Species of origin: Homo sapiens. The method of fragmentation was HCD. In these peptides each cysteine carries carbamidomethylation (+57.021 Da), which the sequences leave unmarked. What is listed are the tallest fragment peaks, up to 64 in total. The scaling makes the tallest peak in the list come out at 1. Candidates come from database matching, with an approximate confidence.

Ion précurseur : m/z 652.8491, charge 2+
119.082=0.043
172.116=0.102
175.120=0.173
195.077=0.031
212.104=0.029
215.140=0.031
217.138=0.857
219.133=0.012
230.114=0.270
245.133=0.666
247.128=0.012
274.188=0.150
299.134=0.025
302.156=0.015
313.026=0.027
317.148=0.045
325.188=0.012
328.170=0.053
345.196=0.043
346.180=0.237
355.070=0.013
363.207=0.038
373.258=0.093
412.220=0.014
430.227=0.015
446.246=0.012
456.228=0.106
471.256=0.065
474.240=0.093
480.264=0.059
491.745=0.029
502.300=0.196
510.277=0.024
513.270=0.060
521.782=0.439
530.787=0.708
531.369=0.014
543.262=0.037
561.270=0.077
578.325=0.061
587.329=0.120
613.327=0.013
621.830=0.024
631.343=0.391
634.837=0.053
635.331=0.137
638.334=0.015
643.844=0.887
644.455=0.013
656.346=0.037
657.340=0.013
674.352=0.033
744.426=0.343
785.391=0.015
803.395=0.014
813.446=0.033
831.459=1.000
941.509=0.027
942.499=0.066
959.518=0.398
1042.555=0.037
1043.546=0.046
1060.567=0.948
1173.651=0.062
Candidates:
- MLTQSLEEVVR (confident, 99%)
PTMs: none
Molecular formula: C55H97N15O19S
Precursor error: +2.3 ppm
Matched intensity: 92%
Cleavages seen: 10 of 10
From protein: Ninein-like protein (NINL, Q9Y2I6)
Protein positions: 1179-1189
Taxon: Homo sapiens
Observed mass: 1303.684 Da
Order taken from the database: none
Ion assignments: y_1 at 175.120, internal TQ-H2O at 212.104, internal LT at 215.140, a_2 at 217.138, internal TQ at 230.114, b_2 at 245.133, y_2 at 274.188, internal TQS-H2O at 299.134, internal TQS at 317.148, b_3-H2O at 328.170, b_3 at 346.180, y_3 at 373.258, a_4 at 446.246, b_4-H2O at 456.228, y_8-H2O(2+) at 471.256, b_4 at 474.240, y_8(2+) at 480.264, y_4 at 502.300, y_9-H2O(2+) at 521.782, y_9(2+) at 530.787, b_5-H2O at 543.262, b_5 at 561.270, y_10-H2O(2+) at 578.325, y_10(2+) at 587.329, y_5-H2O at 613.327, y_5 at 631.343, precursor-H2O(2+) at 643.844, b_6-H2O at 656.346, b_6 at 674.352, y_6 at 744.426, b_7-H2O at 785.391, b_7 at 803.395, y_7-H2O at 813.446, y_7 at 831.459, y_8-H2O at 941.509, y_8-NH3 at 942.499, y_8 at 959.518, y_9-H2O at 1042.555, y_9-NH3 at 1043.546, y_9 at 1060.567, y_10 at 1173.651